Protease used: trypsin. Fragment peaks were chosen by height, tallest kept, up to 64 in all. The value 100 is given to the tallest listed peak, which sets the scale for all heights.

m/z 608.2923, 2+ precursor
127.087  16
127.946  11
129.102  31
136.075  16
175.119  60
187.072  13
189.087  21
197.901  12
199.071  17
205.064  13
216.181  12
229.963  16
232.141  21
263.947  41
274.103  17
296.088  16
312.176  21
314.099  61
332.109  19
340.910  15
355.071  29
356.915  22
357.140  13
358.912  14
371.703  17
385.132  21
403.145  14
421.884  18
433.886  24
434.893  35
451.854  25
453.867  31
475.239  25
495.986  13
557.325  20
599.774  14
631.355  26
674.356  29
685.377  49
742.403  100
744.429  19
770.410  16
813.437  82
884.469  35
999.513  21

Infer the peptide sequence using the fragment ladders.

Precursor m/z 608.2923 at 2+ works out to 1214.570 Da neutral mass.

y series from the C-terminal end, starting value H2O + H+ (19.018):
y1 175.119: +156.101 = R
y2 312.176: +137.057 = H
y3 475.239: +163.063 = Y
y5 685.377: +210.138 = a gap that fits L/I + P (order open)
y6 742.403: +57.026 = G
y7 813.437: +71.034 = A
y8 884.469: +71.032 = A
y9 999.513: +115.044 = D
Spacing between the final y ion and MH+: 216.06 = a gap that fits D + T, or E + S (order open)

b ladder as read from the N-terminus, with a proton (1.007) as the base:
b 332.109: +331.102 = a stretch that the mass alone does not identify
b 403.145: +71.036 = A

So far the sequence reads [gap 216.06]DAAG[gap 210.138]YHR, with masses in place of the unread parts.

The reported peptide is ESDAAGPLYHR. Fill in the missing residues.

216.06 Da is ES, whose residues add up to 216.075.
210.138 Da is PL, whose residues add up to 210.137.
Calculated mass 1214.568 Da; observed 1214.570 Da.

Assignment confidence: 99%
Peak labels: y6 (742.40); y7 (813.44); b3-H2O (314.10); y1 (175.12); y5 (685.38); y8 (884.47); y3 (475.24); y9 (999.51); a2 (189.09); b4-H2O (385.13); y2 (312.18); b3 (332.11); internal-SDA (274.10); b2-H2O (199.07); y6++ (371.70); imm(Y) (136.08); precursor-NH3++ (599.77); b4 (403.15); internal-DA (187.07)